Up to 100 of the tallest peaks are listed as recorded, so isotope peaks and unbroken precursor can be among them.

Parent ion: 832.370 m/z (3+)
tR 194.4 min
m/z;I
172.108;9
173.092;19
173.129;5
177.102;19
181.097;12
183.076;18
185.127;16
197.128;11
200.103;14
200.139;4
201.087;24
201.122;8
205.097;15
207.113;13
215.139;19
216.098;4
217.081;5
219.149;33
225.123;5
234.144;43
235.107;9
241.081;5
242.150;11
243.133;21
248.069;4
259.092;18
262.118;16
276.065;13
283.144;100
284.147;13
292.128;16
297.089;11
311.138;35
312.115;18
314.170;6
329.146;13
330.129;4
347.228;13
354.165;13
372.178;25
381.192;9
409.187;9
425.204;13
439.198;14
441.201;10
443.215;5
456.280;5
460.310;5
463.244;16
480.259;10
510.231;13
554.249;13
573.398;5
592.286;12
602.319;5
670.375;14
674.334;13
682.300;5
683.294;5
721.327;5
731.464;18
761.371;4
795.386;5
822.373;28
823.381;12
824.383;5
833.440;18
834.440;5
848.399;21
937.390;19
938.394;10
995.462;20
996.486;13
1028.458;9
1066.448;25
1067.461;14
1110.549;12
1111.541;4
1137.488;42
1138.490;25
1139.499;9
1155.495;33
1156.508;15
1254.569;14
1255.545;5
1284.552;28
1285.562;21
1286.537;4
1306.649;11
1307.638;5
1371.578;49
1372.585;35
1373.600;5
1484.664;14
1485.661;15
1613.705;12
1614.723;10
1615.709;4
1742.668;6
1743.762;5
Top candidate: FYQAELEELSFAEDTEEC[+57.0215]RK selected as M+1
ID confidence: 0.90
Molecular formula: C108H160N26O40S | Calculated mass: 2493.1006 Da | Explained intensity: 43% | Cleavages seen: 14 of 19 | Organism: Homo sapiens | Residues the ladder does not order: F1-Y2, E5-E7, C18-K20
Peak identities:
283.14 a2
1371.58 y11
1137.49 y9
311.14 b2
1372.59 y11 13C
822.37 y6
1284.55 y10
1138.49 y9 13C
372.18 internal ELE
1066.45 y8
1285.56 y10 13C
937.39 y7
463.24 y3
1485.66 y12 13C
1484.66 y12
439.20 b3
354.17 internal ELE-H2O
329.15 internal QAE
510.23 b4
284.15 a2 13C
592.29 y4
1613.71 y13
823.38 y6 13C
938.39 y7 13C
1028.46 y17++
1139.50 y9 13C2
314.17 internal AEL
824.38 y6 13C2
721.33 y5
443.22 internal AELE

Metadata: This one is from Homo sapiens. Digestion enzyme: trypsin. Fragmented by HCD.